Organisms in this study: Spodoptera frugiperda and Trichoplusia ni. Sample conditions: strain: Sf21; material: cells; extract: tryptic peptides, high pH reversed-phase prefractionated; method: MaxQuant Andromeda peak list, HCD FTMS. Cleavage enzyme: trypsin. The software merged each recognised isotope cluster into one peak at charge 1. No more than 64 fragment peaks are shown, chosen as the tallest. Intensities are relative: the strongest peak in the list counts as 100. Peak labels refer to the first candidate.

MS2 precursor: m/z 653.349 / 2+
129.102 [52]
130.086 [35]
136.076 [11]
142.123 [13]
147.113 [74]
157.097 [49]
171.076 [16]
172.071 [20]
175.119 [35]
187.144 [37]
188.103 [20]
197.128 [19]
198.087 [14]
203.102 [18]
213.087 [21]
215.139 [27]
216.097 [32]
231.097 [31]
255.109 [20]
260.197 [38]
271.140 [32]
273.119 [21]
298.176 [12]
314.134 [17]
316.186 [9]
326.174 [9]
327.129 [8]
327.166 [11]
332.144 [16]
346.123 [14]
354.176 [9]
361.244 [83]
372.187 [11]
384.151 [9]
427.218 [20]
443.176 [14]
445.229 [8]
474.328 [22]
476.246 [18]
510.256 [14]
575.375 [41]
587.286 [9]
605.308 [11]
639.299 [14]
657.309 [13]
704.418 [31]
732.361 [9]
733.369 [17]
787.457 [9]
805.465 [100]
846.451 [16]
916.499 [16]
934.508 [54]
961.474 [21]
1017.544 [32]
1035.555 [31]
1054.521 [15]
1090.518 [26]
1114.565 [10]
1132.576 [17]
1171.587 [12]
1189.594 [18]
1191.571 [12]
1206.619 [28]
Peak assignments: 147.113 = y1+, 260.197 = y2+, 361.244 = y3+, 474.328 = y4+, 575.375 = y5+, 704.418 = y6+, 805.465 = y7+, 934.508 = y8+, 1035.555 = y9+, 1206.619 = y11+, 157.097 = b2+, 271.140 = b3+, 372.187 = b4+, 130.086 = y1-NH3+, 787.457 = y7-H2O+, 916.499 = y8-H2O+, 1017.544 = y9-H2O+, 1132.576 = y10-NH3+, 1189.594 = y11-NH3+, 354.176 = b4-H2O+, 129.102 = a2+, 172.071 = GN internal, 187.144 = TI-CO internal, 188.103 = NT-CO internal, 197.128 = TI-H2O internal, 198.087 = NT-H2O internal, 203.102 = TE-CO internal, 213.087 = TE-H2O internal, 215.139 = TI internal, 216.097 = NT internal, 231.097 = TE internal, 255.109 = GNT-H2O internal, 273.119 = GNT internal, 298.176 = TIT-H2O internal, 314.134 = TET-H2O internal, 316.186 = TIT internal, 332.144 = TET internal, 445.229 = TETI internal
Interpretation: VGNTETETITIK, 99%
Modified residues: none | Molecular formula: C55H96N14O22 | Calculated monoisotopic mass: 1304.6824 Da | Neutral mass: 1304.683 Da | Residues the ladder does not order: none